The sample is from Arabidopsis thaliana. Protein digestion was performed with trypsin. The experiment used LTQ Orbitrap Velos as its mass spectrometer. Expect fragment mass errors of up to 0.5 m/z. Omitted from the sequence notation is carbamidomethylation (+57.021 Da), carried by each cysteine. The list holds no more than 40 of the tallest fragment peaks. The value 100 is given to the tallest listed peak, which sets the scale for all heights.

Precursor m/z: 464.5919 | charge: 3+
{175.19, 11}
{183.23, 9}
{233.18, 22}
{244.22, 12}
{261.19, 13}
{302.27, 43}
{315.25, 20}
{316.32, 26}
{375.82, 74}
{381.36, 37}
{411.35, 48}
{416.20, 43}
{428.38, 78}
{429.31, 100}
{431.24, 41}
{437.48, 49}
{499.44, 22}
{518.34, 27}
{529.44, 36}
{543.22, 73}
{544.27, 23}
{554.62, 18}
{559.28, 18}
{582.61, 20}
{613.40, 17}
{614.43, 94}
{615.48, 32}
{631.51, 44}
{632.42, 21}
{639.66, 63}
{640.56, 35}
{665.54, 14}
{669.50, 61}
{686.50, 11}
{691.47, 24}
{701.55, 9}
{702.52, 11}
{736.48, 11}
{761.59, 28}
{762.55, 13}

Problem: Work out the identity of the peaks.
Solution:
244.22,y2
315.25,y3
428.38,y4
543.22,y5
614.43,y6
761.59,y7
381.36,y7++
518.34,b4
631.51,b5
316.32,b5++
613.40,b5-H2O
544.27,y5 isotope
615.48,y6 isotope
632.42,b5 isotope
762.55,y7 isotope

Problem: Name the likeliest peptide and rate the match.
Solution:
1) IKM(ox)ELFADIAPK | near certain, 98%

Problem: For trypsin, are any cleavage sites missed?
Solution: 1, C-terminal to K2.

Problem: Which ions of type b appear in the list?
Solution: b4 and b5.

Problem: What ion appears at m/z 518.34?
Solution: m/z: 518.34 | Ion: b4 | Description: the first 4 residues (IKME), charge 1+

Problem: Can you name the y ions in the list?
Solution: y2, y3, y4, y5, y6 and y7.